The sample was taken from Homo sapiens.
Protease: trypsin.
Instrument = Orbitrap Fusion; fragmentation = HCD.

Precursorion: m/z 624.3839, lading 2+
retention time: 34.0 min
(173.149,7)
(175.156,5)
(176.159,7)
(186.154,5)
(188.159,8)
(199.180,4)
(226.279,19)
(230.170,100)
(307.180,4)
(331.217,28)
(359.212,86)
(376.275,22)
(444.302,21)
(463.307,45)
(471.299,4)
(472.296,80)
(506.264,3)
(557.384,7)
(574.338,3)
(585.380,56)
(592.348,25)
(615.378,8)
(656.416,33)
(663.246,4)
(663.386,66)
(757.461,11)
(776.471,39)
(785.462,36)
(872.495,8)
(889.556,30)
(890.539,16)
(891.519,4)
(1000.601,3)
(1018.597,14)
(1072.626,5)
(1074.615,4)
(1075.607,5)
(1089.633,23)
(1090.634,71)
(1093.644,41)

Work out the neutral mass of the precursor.
1246.753 Da [(m/z − 1.00728) × 2].

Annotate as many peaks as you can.
376.275: y1, 463.307: y2, 592.348: y3, 663.386: y4, 776.471: y5, 889.556: y6, 359.212: b1, 472.296: b2, 585.380: b3, 656.416: b4, 785.462: b5, 872.495: b6, 574.338: y3-H2O, 331.217: a1, 444.302: a2, 557.384: a3, 757.461: a5, 615.378: prec-H2O++, 230.170: whole tag

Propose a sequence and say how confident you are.
  (tmt)-ELIAESK(tmt) (confidence 0.99)

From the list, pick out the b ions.
b1, b2, b3, b4, b5 and b6.

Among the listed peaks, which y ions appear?
y1, y2, y3, y4, y5 and y6.

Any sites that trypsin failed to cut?
None were missed.